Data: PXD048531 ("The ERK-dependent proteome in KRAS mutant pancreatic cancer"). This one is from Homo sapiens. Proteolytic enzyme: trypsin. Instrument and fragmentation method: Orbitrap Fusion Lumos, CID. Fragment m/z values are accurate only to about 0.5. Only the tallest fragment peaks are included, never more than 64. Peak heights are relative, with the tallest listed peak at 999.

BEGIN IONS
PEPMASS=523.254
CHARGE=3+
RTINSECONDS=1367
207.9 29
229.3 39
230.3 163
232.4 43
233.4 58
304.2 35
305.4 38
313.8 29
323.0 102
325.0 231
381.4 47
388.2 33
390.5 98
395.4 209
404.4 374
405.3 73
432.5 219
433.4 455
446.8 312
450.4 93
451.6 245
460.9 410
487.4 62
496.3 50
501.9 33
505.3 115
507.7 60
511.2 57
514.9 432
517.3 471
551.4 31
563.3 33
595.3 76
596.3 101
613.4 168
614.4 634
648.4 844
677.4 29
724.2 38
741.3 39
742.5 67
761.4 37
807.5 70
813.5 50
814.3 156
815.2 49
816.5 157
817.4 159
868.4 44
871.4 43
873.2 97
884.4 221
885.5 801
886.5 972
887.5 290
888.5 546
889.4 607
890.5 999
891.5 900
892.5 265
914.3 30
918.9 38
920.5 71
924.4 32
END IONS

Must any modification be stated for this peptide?
Yes, modified as follows: a TMTpro tag on the N-terminus and carbamidomethylation on C7.

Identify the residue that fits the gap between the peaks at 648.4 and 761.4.
Subtraction gives 113.0, which matches the residue mass of leucine or isoleucine (L/I) (113.1).

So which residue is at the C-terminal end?
Arginine, symbol R.

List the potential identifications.
[+304.2071]-HDSYIPC[+57.0215]SER
Certainty: 98%

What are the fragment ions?
304.2: y(2) | 551.4: y(4) | 648.4: y(5) | 325.0: y(5)^2+ | 761.4: y(6) | 381.4: y(6)^2+ | 924.4: y(7) | 323.0: b(3)^2+ | 807.5: b(4) | 404.4: b(4)^2+ | 920.5: b(5) | 460.9: b(5)^2+ | 517.3: precursor-18^3+

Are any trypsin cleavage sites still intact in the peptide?
Count: 0.

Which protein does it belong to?
ARF GTPase-activating protein GIT2 (GIT2, Q14161), residues 666 to 675.

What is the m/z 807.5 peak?
m/z 807.5: b(4), the first 4 residues (HDSY), charge 1+.

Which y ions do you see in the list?
y2, y4, y5, y6 and y7.